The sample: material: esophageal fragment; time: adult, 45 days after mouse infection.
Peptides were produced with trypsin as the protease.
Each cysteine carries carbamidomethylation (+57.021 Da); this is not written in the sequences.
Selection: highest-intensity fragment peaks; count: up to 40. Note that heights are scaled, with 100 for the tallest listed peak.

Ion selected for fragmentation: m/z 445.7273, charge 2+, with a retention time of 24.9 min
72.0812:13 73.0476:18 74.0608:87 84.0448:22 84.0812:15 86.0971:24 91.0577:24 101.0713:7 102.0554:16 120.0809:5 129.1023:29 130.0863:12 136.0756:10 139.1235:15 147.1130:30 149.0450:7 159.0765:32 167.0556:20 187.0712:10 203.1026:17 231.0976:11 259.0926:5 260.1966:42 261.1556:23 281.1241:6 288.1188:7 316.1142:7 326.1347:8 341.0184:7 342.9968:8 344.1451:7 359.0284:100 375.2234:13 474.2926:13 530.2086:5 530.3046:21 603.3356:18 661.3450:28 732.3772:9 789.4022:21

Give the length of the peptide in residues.
Peptide length = 8 residues.

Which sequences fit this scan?
  TGEEVDIK (confidence 0.99)

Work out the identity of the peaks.
72.08 imm. V; 74.06 a1; 84.04 imm. E-H2O; 84.08 imm. K-NH3; 86.10 imm. L/I; 102.06 imm. E; 129.10 y1-H2O; 130.09 y1-NH3; 147.11 y1; 159.08 b2; 187.07 int GE; 231.10 int EE-CO; 259.09 int EE; 260.20 y2; 288.12 b3; 316.11 int GEE; 326.13 int EVD-H2O; 344.15 int EVD; 375.22 y3; 474.29 y4; 603.34 y5; 732.38 y6; 789.40 y7

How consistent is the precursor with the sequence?
+0.9 ppm, based on a calculated m/z of 445.7269.

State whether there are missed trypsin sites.
Zero.

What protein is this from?
Basement membrane-specific heparan sulfate proteoglycan core protein (A0A5K4F322), residues 4456 to 4463; it is shared, with other genes numbering 1.

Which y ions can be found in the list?
y1, y2, y3, y4, y5, y6 and y7.